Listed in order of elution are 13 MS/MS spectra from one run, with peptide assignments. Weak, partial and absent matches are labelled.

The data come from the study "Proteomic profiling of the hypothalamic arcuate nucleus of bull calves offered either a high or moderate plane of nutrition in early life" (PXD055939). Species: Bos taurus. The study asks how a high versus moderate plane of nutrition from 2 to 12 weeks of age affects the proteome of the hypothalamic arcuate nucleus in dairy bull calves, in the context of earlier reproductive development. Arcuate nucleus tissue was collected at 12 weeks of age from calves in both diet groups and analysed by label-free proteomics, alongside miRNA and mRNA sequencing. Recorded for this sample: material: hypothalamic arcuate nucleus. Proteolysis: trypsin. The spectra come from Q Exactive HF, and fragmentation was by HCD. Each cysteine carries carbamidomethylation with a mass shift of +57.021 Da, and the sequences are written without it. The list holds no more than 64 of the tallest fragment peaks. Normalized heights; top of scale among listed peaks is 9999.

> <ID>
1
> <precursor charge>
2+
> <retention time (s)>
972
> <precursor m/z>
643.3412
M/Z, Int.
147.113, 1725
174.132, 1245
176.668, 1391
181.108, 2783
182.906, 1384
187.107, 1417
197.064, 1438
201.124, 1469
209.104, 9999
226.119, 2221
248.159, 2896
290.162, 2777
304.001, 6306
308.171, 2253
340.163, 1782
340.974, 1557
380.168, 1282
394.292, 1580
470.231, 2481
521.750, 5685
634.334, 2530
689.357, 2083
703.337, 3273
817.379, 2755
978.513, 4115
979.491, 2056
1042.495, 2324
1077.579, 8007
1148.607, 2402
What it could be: {"HAHELM[+15.9949]LKYK": 0.90}
Molecular formula: C58H92N16O15S; Mass error: +2.3 ppm; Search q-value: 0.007; Order not shown by the fragments: H3-Y9
Ions assigned:
y1+ 147.113
y8+ 1077.579
y9+ 1148.607
b2+ 209.104
a2+ 181.108
parent-H2O++ 634.334

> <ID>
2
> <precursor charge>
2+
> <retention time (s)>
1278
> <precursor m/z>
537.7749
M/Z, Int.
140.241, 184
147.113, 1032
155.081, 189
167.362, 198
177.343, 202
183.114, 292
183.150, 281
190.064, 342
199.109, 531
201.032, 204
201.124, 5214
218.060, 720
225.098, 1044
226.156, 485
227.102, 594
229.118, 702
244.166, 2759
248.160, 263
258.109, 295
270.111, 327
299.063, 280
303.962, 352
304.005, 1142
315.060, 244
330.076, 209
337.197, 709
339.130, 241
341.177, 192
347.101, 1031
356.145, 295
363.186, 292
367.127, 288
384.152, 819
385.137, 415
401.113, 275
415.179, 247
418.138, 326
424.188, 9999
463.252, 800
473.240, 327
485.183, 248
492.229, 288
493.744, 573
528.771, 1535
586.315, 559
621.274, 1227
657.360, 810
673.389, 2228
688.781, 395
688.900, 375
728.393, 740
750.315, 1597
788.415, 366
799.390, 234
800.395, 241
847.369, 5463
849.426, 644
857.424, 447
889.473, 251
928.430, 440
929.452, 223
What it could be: {"QGTDPISQTK": 0.99}
Molecular formula: C44H75N13O18; Mass error: -0.1 ppm; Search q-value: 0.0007; Order not shown by the fragments: Q1-G2, P5-I6, S7-Q8
Ions assigned:
y1+ 147.113
y2+ 248.160
y4+ 463.252
y6+ 673.389
y6++ 337.197
y7+ 788.415
y8+ 889.473
b9+ 928.430
y9-NH3+ 929.452
b3-NH3+ 270.111
b4-H2O+ 384.152
b4-NH3+ 385.137
parent-H2O++ 528.771
Probably co-isolated: CGEAALNDPK, 2+, precursor 537.75. Ions: b2+ 218.060, y2+ 244.166, b3+ 347.101, b4+ 418.138, y6+ 657.360, y7+ 728.393

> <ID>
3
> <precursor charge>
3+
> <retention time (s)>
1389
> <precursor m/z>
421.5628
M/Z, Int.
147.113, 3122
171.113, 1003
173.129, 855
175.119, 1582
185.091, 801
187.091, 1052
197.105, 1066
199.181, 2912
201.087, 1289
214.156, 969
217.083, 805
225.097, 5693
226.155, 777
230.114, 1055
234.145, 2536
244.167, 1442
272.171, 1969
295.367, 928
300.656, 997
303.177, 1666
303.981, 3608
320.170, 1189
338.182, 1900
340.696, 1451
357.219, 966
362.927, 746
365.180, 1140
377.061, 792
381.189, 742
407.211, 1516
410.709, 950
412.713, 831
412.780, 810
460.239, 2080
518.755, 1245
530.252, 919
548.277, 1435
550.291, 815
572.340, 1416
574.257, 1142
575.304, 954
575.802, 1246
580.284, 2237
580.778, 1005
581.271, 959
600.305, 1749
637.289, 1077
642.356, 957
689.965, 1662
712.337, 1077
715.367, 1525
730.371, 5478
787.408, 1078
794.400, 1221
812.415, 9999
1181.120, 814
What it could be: {"IISHPGPTPESK": 0.99}
Molecular formula: C56H91N15O18; Mass error: -0.1 ppm; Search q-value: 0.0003; Order not shown by the fragments: S3-H4, P7-T8, P9-E10
Ions assigned:
y1+ 147.113
y2+ 234.145
y4+ 460.239
y7+ 715.367
y8+ 812.415
y10++ 518.755
y11++ 575.304
b6++ 303.177
y8-H2O+ 794.400
a2+ 199.181
internal ISH-H2O 320.170
internal ISH 338.182
y11++ isotope 575.802

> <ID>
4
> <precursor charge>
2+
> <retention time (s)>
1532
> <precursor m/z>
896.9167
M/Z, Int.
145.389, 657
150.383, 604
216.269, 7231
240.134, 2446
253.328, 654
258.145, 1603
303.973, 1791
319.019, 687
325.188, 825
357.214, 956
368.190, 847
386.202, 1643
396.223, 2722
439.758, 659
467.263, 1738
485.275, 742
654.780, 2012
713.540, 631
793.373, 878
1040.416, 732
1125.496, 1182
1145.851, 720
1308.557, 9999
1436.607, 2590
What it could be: {"ASVVGAPSSEDTSQGSEGK": 0.60}
Ions assigned:
y8+ 793.373
y13+ 1308.557
y13++ 654.780
y15+ 1436.607
b3+ 258.145
b4+ 357.214
b6+ 485.275
b3-H2O+ 240.134
b5-H2O+ 396.223
b6-H2O+ 467.263
internal VGAP 325.188

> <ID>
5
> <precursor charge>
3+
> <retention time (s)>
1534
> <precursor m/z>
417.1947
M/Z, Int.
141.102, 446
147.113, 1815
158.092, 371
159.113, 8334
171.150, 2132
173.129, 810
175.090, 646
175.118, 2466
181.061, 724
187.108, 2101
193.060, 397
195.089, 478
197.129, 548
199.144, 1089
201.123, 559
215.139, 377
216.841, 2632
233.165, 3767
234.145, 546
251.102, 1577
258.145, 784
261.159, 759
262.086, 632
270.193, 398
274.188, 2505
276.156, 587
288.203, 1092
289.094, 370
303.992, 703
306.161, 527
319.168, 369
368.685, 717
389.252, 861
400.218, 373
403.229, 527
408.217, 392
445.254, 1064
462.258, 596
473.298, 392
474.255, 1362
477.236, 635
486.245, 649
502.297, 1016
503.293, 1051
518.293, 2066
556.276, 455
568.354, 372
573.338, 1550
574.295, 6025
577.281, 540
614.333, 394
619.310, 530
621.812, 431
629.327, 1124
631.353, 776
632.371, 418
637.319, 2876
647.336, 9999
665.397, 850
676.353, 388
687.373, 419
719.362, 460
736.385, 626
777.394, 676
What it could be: {"DYGHTVDSVEK": 0.90}
Molecular formula: C53H80N14O21; Mass error: +0.0 ppm; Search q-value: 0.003; Order not shown by the fragments: D1-Y2, G3-H4, S8-V9
Ions assigned:
y1+ 147.113
y2+ 276.156
y4+ 462.258
y5+ 577.281
y6+ 676.353
y7+ 777.394
y9++ 486.245
y2-H2O+ 258.145
y9-H2O++ 477.236
a2+ 251.102

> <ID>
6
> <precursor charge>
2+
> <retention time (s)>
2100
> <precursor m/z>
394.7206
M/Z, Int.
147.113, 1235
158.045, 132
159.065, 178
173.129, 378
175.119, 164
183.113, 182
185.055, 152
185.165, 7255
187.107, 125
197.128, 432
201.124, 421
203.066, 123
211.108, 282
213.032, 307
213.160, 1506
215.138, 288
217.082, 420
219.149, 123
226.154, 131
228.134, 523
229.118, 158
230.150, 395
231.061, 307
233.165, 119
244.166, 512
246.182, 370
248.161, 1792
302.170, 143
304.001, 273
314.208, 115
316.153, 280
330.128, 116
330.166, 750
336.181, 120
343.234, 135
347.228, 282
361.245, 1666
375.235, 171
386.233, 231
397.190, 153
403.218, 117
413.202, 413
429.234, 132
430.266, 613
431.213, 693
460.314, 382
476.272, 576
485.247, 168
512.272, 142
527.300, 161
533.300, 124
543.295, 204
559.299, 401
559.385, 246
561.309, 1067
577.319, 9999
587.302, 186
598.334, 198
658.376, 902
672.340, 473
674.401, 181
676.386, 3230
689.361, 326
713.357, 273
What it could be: {"VQMPSVK": 0.90}
Molecular formula: C34H61N9O10S; Mass error: +0.6 ppm; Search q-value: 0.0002; Order not shown by the fragments: P4-S5
Ions assigned:
y1+ 147.113
y2+ 246.182
y4+ 430.266
y5+ 561.309
y6+ 689.361
b2+ 228.134
y5-H2O+ 543.295
y6-NH3+ 672.340
y6-H2O++ 336.181
b2-NH3+ 211.108

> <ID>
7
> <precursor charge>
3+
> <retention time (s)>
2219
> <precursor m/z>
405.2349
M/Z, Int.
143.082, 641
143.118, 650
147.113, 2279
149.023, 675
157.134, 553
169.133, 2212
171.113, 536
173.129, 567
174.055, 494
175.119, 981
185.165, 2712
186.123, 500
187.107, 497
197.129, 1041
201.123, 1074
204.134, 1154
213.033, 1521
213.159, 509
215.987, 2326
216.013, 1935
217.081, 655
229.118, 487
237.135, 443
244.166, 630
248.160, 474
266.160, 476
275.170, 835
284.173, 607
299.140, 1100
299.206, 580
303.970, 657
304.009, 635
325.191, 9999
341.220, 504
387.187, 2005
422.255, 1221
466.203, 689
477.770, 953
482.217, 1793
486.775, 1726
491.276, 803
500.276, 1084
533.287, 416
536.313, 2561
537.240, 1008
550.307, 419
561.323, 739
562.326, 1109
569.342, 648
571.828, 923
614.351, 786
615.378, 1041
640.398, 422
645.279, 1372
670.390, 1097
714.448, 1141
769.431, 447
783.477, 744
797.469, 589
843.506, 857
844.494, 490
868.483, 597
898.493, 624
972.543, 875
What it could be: {"AAVEAERLVAGK": 0.99}
Molecular formula: C52H92N16O17; Mass error: +0.2 ppm; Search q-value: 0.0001; Order not shown by the fragments: A5-R7, L8-V9
Ions assigned:
y1+ 147.113
y2+ 204.134
y3+ 275.170
y5++ 244.166
y8+ 843.506
y8++ 422.255
y9+ 972.543
y9++ 486.775
y10++ 536.313
y11++ 571.828
b2+ 143.082
y2-H2O+ 186.123
y2-NH3+ 187.107
y9-H2O++ 477.770
internal LVAG 341.220

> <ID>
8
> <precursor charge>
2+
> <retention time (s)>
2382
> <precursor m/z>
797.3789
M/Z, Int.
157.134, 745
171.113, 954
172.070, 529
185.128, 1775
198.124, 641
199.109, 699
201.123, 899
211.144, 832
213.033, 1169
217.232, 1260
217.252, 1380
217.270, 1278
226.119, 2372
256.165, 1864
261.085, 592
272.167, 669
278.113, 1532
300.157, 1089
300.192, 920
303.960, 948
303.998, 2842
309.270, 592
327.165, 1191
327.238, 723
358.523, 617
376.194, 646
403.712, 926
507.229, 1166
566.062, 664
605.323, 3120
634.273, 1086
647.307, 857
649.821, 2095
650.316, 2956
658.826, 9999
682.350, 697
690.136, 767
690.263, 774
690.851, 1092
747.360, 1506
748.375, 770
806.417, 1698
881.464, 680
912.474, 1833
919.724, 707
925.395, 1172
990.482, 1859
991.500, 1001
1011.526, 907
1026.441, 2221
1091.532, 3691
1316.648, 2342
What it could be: {"YNPQTGSVLEEGSGR": 0.90}
Molecular formula: C66H104N20O26; Mass error: +0.1 ppm; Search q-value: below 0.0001; Order not shown by the fragments: Y1-N2, P3-Q4, G6-V8, G12-R15
Ions assigned:
y4+ 376.194
y6+ 634.273
y7+ 747.360
y10+ 990.482
y11+ 1091.532
y13+ 1316.648
y13++ 658.826
b2+ 278.113
y13-H2O++ 649.821
y13-NH3++ 650.316
b2-NH3+ 261.085
internal SVL 300.192
internal PQT 327.165

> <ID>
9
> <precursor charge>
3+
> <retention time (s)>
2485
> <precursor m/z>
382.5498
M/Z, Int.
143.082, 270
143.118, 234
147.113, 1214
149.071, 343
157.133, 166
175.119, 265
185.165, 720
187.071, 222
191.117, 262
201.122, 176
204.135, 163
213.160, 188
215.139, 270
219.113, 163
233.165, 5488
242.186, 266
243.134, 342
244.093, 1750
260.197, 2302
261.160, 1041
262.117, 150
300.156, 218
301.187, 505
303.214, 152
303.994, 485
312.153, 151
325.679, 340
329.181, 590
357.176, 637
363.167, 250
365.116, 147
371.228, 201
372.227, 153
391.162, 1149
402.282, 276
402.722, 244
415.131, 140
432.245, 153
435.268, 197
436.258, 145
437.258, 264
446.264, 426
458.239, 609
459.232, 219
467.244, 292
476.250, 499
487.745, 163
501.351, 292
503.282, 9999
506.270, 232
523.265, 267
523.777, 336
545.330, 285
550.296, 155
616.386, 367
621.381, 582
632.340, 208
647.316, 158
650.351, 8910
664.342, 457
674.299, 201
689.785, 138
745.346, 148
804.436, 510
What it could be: {"VLEGMDVVRK": 0.90}
Molecular formula: C49H88N14O15S; Mass error: +0.1 ppm; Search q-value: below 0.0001; Order not shown by the fragments: V1-L2, G4-D6
Ions assigned:
y1+ 147.113
y2+ 303.214
y3+ 402.282
y4+ 501.351
y7+ 804.436
y7++ 402.722
y8++ 467.244
b2+ 213.160
y8-H2O++ 458.239
a2+ 185.165

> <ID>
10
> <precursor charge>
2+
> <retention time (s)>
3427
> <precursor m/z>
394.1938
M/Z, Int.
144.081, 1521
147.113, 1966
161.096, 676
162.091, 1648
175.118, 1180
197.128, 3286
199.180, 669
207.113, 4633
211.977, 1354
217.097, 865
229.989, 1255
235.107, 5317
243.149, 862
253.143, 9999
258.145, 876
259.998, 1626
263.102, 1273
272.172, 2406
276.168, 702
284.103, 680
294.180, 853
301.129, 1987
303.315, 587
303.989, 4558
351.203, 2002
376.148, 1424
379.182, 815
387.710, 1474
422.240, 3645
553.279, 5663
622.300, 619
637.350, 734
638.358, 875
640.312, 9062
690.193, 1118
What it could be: {"FSMAGFK": 0.99}
Molecular formula: C37H54N8O9S; Mass error: -0.5 ppm; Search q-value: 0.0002; Order not shown by the fragments: none
Ions assigned:
y1+ 147.113
y2+ 294.180
y3+ 351.203
y4+ 422.240
y5+ 553.279
y6+ 640.312
b2+ 235.107
y2-H2O+ 276.168
y6-H2O+ 622.300
b2-H2O+ 217.097
a2+ 207.113

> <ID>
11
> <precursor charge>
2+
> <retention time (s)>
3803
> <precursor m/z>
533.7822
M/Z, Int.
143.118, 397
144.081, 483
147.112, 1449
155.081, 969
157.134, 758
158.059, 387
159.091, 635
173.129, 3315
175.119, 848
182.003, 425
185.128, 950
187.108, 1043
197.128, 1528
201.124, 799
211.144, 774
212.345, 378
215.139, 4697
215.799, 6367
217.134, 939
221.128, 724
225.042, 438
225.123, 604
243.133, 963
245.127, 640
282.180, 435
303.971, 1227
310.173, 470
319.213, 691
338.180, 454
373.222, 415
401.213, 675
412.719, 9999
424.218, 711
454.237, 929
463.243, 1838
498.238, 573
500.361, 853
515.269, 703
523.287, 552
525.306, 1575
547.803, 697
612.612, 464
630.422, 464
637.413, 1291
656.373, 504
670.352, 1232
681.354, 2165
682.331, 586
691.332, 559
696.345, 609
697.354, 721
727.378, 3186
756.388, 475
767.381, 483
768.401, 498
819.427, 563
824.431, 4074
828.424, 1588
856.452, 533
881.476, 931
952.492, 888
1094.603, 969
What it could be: {"ELPGFVNYK": 0.99}
Molecular formula: C51H75N11O14; Mass error: +0.3 ppm; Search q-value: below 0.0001; Order not shown by the fragments: E1-L2
Ions assigned:
y1+ 147.112
y2+ 310.173
y3+ 424.218
y4+ 523.287
y5+ 670.352
y6+ 727.378
y7+ 824.431
y7++ 412.719
b2+ 243.133
b2-H2O+ 225.123
a2+ 215.139

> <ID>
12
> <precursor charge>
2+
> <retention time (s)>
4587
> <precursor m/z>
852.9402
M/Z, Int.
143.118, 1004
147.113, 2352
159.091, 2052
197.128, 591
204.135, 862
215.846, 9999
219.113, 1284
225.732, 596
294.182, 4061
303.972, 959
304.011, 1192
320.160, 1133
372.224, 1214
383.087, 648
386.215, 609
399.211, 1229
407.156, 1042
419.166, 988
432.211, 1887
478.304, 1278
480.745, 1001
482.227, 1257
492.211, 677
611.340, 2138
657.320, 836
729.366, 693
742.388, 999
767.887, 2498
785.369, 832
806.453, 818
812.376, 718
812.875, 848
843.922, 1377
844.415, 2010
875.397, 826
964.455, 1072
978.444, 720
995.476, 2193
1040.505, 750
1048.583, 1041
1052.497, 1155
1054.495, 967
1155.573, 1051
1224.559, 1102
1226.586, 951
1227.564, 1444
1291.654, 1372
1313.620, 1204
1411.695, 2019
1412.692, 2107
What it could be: {"AVGWNELEGRDAIFK": 0.99}
Molecular formula: C77H117N21O23; Mass error: +1.6 ppm; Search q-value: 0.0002; Order not shown by the fragments: A1-V2, G3-W4, N5-E6, L7-E8, G9-D11, A12-I13
Ions assigned:
y1+ 147.113
y2+ 294.182
y4+ 478.304
y7+ 806.453
y9+ 1048.583
y11+ 1291.654
y13++ 767.887
b11+ 1227.564
b13+ 1411.695
a2+ 143.118
parent-H2O++ 843.922
parent-NH3++ 844.415
immonium W 159.091
b13+ isotope 1412.692

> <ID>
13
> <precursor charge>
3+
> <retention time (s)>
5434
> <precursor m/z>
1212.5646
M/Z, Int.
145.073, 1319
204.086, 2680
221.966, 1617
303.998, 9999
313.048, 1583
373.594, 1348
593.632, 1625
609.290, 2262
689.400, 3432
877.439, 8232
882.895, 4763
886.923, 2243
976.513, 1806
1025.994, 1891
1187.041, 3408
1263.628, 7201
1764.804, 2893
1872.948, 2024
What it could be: {"GTNVMVTHYFLPPEDAVPTDDDSGTVPDYNQLK": 0.60}
Ions assigned:
y7+ 877.439
y8+ 976.513
y16+ 1764.804
y16++ 882.895
y22++ 1187.041
b11+ 1263.628
b16++ 886.923
internal PPEDAV 609.290